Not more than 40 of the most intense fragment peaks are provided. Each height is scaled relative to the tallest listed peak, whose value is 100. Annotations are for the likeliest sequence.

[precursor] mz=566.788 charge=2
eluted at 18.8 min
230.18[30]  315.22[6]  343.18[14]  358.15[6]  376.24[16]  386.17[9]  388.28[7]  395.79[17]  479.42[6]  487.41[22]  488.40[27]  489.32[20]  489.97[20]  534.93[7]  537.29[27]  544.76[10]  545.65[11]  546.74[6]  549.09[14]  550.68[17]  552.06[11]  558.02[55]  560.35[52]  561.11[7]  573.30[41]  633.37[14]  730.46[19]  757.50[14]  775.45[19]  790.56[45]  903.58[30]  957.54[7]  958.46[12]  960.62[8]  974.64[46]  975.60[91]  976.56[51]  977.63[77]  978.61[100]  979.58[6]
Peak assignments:
m/z 573.30: y4
m/z 775.45: y6 +SD
m/z 388.28: y6²⁺
m/z 358.15: b1 +[+229.1629]-Q
m/z 560.35: b3 +SD
m/z 730.46: b5 +GL
m/z 958.46: b6 +C[+125.0477]
m/z 386.17: y2-NH3
m/z 558.02: p-H2O²⁺
Best hit: [+229.1629]-QSDGLC[+125.0477]R (prob. 90%)
Formula: C43[13C]4H78N13[15N]O16S
Calculated mass: 1131.5545 Da
Cleavages seen: 4 of 6
Taxon: Mus musculus
Observed mass: 1131.561 Da
Order not shown by the fragments: S2-D3, G4-L5

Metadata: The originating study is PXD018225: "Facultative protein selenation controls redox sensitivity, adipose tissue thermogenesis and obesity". Species: Mus musculus. The proteins had been digested by trypsin. Instrument: LTQ Orbitrap Velos, CID. Fragment m/z values are accurate only to about 0.5.